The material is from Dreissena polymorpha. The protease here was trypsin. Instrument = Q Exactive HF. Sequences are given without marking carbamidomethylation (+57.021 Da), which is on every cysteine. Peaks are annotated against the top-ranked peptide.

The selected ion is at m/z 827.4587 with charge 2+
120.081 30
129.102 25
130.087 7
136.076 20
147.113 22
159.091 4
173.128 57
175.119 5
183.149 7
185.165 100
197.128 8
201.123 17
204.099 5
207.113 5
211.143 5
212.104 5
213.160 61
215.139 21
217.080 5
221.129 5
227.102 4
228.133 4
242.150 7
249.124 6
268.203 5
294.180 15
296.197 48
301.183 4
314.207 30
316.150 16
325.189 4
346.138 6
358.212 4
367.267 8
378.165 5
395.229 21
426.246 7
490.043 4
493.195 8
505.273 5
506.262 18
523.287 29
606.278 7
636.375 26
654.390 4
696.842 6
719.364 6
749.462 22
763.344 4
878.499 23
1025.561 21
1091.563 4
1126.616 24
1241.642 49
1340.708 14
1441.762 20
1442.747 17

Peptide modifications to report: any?
Modifications to report: none.

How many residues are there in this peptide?
The peptide is 14 residues long.

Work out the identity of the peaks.
185.165 is a2; 213.160 is b2; 173.128 is int TV-CO; 1241.642 is y10; 296.197 is b3-H2O; 120.081 is imm(F); 314.207 is b3; 523.287 is y4; 636.375 is y5; 129.102 is y1-H2O; 1126.616 is y9; 878.499 is y7; 749.462 is y6; 147.113 is y1; 1025.561 is y8; 395.229 is y3; 215.139 is int LT; 1441.762 is y12; 506.262 is y4-NH3; 201.123 is int TV; 316.150 is int TVD; 294.180 is y2; 1340.708 is y11; 197.128 is int LT-H2O; 493.195 is int DTFE; 242.150 is int LQ; 130.087 is y1-NH3; 249.124 is int TF; 217.080 is int DT; 505.273 is y4-H2O; 221.129 is int TF-CO; 378.165 is int TFE

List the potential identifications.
{"VLTVDTFELLQTFK": "high, 99%"}

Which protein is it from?
VWFA domain-containing protein (DPMN_108701, A0A9D4QMB7), residues 616 to 629.